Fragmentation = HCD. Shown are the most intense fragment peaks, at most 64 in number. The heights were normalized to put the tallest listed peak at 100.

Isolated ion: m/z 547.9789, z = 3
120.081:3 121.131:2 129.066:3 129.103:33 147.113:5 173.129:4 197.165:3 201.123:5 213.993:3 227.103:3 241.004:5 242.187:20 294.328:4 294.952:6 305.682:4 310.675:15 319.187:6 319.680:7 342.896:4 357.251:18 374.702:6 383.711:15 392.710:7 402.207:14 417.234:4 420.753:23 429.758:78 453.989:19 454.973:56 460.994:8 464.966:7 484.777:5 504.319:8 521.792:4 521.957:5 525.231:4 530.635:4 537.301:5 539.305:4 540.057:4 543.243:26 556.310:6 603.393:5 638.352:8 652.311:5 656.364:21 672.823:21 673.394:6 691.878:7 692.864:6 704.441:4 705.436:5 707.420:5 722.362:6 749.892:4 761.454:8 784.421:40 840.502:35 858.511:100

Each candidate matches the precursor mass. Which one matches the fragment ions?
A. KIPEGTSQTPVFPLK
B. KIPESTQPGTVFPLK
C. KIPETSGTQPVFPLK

B, that is, KIPESTQPGTVFPLK. Per candidate, the matched b and y ions number 6 for A, 13 for B and 8 for C.

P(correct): 99%
Interpreted peaks:
120.081	imm(F)
129.103	y1-H2O
147.113	y1
173.129	TV-CO internal
201.123	TV internal
227.103	PE internal
242.187	b2
319.680	b6-H2O^2
357.251	y3
383.711	b7-H2O^2
392.710	b7^2
420.753	y8-H2O^2
429.758	y8^2
504.319	y4
537.301	b5-H2O
543.243	PESTQ internal
603.393	y5
638.352	b6-H2O
656.364	b6
691.878	b13^2
704.441	y6
761.454	y7
784.421	b7
840.502	y8-H2O
858.511	y8